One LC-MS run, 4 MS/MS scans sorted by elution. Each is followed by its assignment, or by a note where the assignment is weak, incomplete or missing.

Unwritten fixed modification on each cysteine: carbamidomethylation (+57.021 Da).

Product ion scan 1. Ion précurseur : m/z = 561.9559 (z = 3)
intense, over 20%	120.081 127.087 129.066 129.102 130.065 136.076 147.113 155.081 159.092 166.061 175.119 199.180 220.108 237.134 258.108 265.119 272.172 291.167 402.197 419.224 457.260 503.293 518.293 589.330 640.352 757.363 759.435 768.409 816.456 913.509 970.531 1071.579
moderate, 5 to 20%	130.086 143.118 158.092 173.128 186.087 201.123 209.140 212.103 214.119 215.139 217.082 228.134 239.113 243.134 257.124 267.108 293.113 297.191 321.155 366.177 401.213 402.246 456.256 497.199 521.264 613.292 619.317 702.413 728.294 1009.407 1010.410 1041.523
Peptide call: GAEAANVTGPGGIAVQGSK
How sure: 0.90
Could also be: none
What each peak is: 589.330: y6, 816.456: y9, 129.102: y1-18, 129.066: b2, 518.293: y5, 970.531: y11, 457.260: y10^2, 1071.579: y12, 759.435: y8, 291.167: y3, 913.509: y10, 147.113: y1, 419.224: y4, 258.108: b3, 402.197: y4-17, 130.086: y1-17, 212.103: int(GPG), 401.213: y4-18, 257.124: int(AAN), 613.292: b7, 497.199: b6-17, 228.134: int(GGI), 702.413: y7

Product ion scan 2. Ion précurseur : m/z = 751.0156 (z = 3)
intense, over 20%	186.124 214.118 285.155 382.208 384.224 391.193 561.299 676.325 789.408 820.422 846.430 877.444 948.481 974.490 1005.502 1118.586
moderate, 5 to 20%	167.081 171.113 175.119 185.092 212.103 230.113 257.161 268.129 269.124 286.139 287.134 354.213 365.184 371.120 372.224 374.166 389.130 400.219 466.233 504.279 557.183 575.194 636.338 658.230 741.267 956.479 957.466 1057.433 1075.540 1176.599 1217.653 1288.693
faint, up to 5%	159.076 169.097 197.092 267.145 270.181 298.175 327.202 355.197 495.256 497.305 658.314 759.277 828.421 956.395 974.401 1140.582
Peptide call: GTAGLN(deam)GTDGETTTQGLDGLSER
How sure: 0.90
Could also be: none
What each peak is: 846.430: y8, 561.299: y5, 676.325: y6, 974.490: y9, 391.193: y3, 789.408: y7, 382.208: b5-18, 1075.540: y10, 957.466: y9-17, 287.134: b4, 372.224: a5, 175.119: y1, 212.103: b3-18, 230.113: b3, 400.219: b5, 269.124: b4-18, 956.479: y9-18, 389.130: int(N(deam)GTD), 1057.433: b12-18, 504.279: y4, 374.166: y3-17, 286.139: int(GLN(deam)), 828.421: y8-18, 974.401: b11, 159.076: b2, 956.395: b11-18, 658.314: y6-18

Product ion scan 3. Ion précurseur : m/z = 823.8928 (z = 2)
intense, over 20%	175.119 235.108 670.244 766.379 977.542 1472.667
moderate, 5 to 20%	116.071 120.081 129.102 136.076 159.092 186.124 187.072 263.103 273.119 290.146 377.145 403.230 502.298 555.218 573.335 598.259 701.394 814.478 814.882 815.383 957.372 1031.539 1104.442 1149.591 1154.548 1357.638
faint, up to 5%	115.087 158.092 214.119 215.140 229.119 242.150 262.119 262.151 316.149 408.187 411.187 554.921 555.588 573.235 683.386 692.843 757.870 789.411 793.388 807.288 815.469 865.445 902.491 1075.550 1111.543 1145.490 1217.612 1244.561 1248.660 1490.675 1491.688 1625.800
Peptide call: no reliable match

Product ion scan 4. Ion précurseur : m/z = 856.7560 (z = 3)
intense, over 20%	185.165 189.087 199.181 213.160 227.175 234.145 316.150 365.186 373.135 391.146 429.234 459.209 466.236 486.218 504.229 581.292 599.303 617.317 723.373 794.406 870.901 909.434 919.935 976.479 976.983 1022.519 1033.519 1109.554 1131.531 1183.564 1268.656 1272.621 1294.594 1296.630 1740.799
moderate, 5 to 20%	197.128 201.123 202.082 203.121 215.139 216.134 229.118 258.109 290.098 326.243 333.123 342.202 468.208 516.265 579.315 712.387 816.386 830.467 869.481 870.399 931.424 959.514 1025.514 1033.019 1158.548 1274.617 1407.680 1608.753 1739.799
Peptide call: unassigned

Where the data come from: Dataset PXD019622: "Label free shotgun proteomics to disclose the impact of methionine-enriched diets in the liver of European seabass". The sample was sourced from Dicentrarchus labrax. Experimental condition: material: liver; time: 85 days of feeding. The enzyme used for digestion was trypsin. Note that the instrument was Q Exactive.